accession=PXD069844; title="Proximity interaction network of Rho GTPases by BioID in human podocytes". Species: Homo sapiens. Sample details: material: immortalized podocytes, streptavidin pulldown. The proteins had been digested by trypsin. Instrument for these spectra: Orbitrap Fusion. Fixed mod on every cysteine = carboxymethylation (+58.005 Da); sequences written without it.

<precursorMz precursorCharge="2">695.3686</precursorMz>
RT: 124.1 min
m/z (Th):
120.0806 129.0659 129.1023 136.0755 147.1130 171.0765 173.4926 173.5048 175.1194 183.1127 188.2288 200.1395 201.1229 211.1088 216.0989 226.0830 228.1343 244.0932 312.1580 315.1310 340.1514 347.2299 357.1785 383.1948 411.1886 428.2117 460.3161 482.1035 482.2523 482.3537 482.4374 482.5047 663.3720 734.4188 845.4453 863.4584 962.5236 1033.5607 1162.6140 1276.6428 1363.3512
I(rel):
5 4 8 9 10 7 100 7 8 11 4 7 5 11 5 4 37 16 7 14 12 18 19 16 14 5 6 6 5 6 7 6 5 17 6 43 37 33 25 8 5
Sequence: INEAVECLLSLK [99%]
Modifications: only the fixed ones
Elemental formula: C60H104N14O21S
Matched intensity: 64%
Bonds covered: 9 of 11
From protein: Bifunctional glutamate/proline--tRNA ligase (EPRS1, P07814)
Observed mass: 1388.723 Da
Order taken from the database: C7-L8, S10-L11
Peaks accounted for: y(7) at 863.46 | y(8) at 962.52 | b(2) at 228.13 | y(9) at 1033.56 | y(10) at 1162.61 | b(3) at 357.18 | y(3) at 347.23 | y(6) at 734.42 | internal-NE at 244.09 | b(4)-NH3 at 411.19 | internal-NEA at 315.13 | b(3)-NH3 at 340.15 | internal-LS-H2O at 183.11 | b(2)-NH3 at 211.11 | y(1) at 147.11 | y(1)-H2O at 129.10 | y(11) at 1276.64 | a(2) at 200.14 | y(4) at 460.32 | y(7)-H2O at 845.45 | b(4) at 428.21 | internal-NE-CO at 216.10 | internal-LS at 201.12 | internal-NE-H2O at 226.08